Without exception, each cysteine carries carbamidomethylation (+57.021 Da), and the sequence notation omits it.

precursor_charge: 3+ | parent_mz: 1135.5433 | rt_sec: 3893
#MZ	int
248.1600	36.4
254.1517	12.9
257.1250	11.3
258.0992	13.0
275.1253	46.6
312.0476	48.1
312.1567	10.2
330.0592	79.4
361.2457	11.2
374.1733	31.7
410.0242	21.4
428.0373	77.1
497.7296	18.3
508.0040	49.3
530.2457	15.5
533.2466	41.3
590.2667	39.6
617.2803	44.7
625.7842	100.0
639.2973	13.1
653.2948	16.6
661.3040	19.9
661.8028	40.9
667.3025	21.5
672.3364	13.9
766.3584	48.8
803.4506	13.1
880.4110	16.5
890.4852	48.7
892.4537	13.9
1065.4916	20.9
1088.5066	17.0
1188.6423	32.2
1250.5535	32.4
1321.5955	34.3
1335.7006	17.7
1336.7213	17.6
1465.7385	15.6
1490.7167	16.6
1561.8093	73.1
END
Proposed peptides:
#1 HHQTYVNNANAALES[+79.9663]LPEFANLSAEELITK - 99%
Modifications: phosphorylation on S15; Chemical formula: C146H227N40O52P; Monoisotopic mass: 3403.6086 Da; Precursor error: -0.1 ppm; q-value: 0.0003; Precursor neutral mass: 3403.608 Da
Matched peaks: y2 248.1600; internal ANA 257.1250; b2 275.1253; y3 361.2457; internal PEF 374.1733; b8++ 497.7296; b9++ 533.2466; b10++ 590.2667; b11-NH3++ 617.2803; b11++ 625.7842; a5 639.2973; b12++ 661.3040; b5 667.3025; internal PEFANL 672.3364; b6 766.3584; y7 803.4506; b7 880.4110; y8 890.4852; b9 1065.4916; y11 1188.6423; b11 1250.5535; b12 1321.5955; y12 1335.7006; y14 1561.8093

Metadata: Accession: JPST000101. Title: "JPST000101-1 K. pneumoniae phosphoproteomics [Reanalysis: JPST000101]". The analysed material came from Klebsiella pneumoniae. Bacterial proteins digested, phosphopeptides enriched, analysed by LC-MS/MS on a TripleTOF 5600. Sample details: extract: phosphopeptide enrichment. The proteins were cleaved with trypsin. Acquisition instrument: TripleTOF 5600.